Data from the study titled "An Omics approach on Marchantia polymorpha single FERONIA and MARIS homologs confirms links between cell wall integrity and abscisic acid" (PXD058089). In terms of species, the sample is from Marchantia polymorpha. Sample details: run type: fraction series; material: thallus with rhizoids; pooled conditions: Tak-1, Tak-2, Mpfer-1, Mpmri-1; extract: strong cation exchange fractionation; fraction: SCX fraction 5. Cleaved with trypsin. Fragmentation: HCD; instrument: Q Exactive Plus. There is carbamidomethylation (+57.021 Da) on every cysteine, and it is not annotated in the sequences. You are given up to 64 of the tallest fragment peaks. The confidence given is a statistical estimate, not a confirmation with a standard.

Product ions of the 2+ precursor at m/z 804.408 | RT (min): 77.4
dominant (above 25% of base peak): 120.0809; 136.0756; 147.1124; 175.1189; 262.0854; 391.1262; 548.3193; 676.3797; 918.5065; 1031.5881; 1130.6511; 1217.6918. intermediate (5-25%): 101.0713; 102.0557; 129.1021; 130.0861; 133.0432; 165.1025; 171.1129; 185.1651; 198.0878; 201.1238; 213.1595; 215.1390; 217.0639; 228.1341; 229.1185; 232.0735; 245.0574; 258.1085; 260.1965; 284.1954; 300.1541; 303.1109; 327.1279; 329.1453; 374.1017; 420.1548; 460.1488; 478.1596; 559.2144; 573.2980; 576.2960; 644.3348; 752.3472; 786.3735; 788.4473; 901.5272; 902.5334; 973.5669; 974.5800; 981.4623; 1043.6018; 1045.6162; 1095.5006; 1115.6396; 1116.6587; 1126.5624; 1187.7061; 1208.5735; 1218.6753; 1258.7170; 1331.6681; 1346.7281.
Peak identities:
mz,ion
175.1189,y(1)
548.3193,y(4)
676.3797,y(5)
918.5065,y(7)
1031.5881,y(8)
1130.6511,y(9)
1217.6918,y(10)
1346.7281,y(11)
262.0854,b(2)
391.1262,b(3)
478.1596,b(4)
198.0878,b(2)-CH4SO
245.0574,b(2)-NH3
327.1279,b(3)-CH4SO
374.1017,b(3)-NH3
460.1488,b(4)-H2O
559.2144,b(5)-H2O
786.3735,b(7)-NH3
185.1651,internal-VL-CO
213.1595,internal-VL
258.1085,internal-EQ
101.0713,imm Q
102.0557,imm E
136.0756,imm Y
Hits:
#1 M[+15.9949]NESVLLEQPYIR: 99%
Modifications: oxidation on M1
Chemical formula: C70H114N18O23S
Bonds covered: 8 of 12
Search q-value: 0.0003